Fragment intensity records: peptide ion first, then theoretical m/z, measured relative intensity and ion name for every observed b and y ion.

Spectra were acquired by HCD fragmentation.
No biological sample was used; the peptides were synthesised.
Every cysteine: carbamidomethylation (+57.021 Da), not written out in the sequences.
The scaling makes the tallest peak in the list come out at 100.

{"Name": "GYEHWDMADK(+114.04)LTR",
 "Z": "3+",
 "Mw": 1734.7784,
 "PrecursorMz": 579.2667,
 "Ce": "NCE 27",
 "peak_mz": [175.12,221.09,276.17,316.20,373.71,389.25,394.65,409.23,474.75,487.19,631.39,673.27,674.27,693.83,730.82,746.42,758.35,788.30,817.45,919.34,990.38,1105.40],
 "rel_int": [28.0,19.0,67.0,36.0,39.0,93.0,11.0,29.0,29.0,15.0,46.0,7.0,18.0,28.0,11.0,100.0,30.0,81.0,48.0,53.0,34.0,18.0],
 "assignment": ["y1","b2","y2","y4++","y5++","y3","b6++","y6++","y7++","b4","y4","b5","b10++","y10++","b11++","y5","y11++","b6","y6","b7","b8","b9"]}

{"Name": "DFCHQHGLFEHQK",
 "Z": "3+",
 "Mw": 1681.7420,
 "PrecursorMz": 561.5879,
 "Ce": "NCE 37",
 "peak_mz": [147.11,263.10,275.17,344.67,412.23,413.16,423.13,441.67,541.27,560.19,571.75,630.82,636.27,688.25,704.80,710.83,801.43,825.31,858.45,882.33,995.51,1142.48,1271.53],
 "rel_int": [53.2,27.9,54.4,3.8,97.5,44.3,16.5,88.6,39.2,20.3,15.2,31.6,21.5,32.9,17.7,40.5,26.6,20.3,100.0,31.6,62.0,17.7,27.9],
 "assignment": ["y1","b2","y2","y5++","y3","b6++","b3","b7++","y4","b4","b9++","y10++","b10++","b5","b11++","y11++","y6","b6","y7","b7","y8","b9","b10"]}

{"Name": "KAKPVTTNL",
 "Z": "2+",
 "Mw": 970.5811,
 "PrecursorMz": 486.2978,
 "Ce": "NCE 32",
 "peak_mz": [132.10,200.14,246.14,328.23,347.19,420.75,448.24,524.36,625.40,644.36,726.45,772.46,840.49,843.49],
 "rel_int": [77.5,81.6,91.8,89.8,12.2,34.7,22.4,63.3,59.2,73.5,100.0,32.7,85.7,55.1],
 "assignment": ["y1","b2","y2","b3","y3","b8++","y4","b5","b6","y6","b7","y7","b8","y8"]}

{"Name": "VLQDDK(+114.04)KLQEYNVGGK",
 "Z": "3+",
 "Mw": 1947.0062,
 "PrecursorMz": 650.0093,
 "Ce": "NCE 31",
 "peak_mz": [147.11,204.13,213.16,261.16,341.22,360.22,471.26,474.27,504.26,568.31,637.33,689.38,746.89,766.37,794.90,804.40,868.43,894.43,924.98,1007.52,1135.61],
 "rel_int": [13.0,12.0,33.0,36.0,8.0,11.0,2.0,12.0,2.0,6.0,20.0,39.0,33.0,26.0,4.0,100.0,92.0,23.0,43.0,25.0,8.0],
 "assignment": ["y1","y2","b2","y3","b3","y4","b7++","y5","y9++","y10++","y6","y11++","y12++","y7","b12++","y13++","y14++","y8","y15++","y9","y10"]}

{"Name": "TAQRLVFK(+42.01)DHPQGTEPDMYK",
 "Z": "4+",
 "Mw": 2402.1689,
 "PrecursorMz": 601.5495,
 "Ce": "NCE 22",
 "peak_mz": [147.11,173.09,285.67,301.15,327.15,335.21,441.22,457.25,570.34,578.93,583.26,584.30,619.84,653.30,669.40,701.68,709.31,732.39,744.37,760.90,768.05,782.34,794.36,811.43,867.89,875.95,917.43],
 "rel_int": [3.0,24.0,8.0,2.0,16.0,13.0,2.0,3.0,15.0,8.0,16.0,7.0,6.0,25.0,8.0,9.0,6.0,2.0,100.0,4.0,21.0,2.0,11.0,6.0,48.0,12.0,4.0],
 "assignment": ["y1","b2","b5++","b3","y5++","b6++","y3","b4","b5","y14+++","y10++","b15+++","b10++","y5","b6","y17+++","y12++","b12++","y18+++","b13++","y19+++","y6","y13++","b14++","y14++","b15++","y15++"]}

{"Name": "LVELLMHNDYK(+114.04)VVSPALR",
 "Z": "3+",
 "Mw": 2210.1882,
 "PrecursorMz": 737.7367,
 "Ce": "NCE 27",
 "peak_mz": [175.12,213.16,342.20,455.29,456.29,492.30,543.32,568.37,573.84,642.39,735.87,741.46,756.90,785.41,822.42,878.96,935.50,983.60,1000.03,1065.54,1228.60,1375.73],
 "rel_int": [15.0,49.0,36.0,20.0,32.0,14.0,68.0,14.0,9.0,100.0,19.0,87.0,22.0,16.0,35.0,28.0,27.0,11.0,76.0,20.0,36.0,8.0],
 "assignment": ["y1","b2","b3","b4","y4","y8++","y5","b5","y9++","y6","b11++","y7","y12++","b12++","y13++","y14++","y15++","y8","y16++","b9","b10","y11"]}

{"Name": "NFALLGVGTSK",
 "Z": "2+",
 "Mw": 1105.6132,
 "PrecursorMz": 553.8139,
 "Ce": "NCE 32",
 "peak_mz": [147.11,234.14,262.12,333.16,335.19,392.21,446.24,491.28,548.30,559.32,661.39,774.47,845.51,992.58],
 "rel_int": [4.0,8.0,84.0,85.0,10.0,31.0,14.0,11.0,86.0,2.0,75.0,65.0,100.0,2.0],
 "assignment": ["y1","y2","b2","b3","y3","y4","b4","y5","y6","b5","y7","y8","y9","y10"]}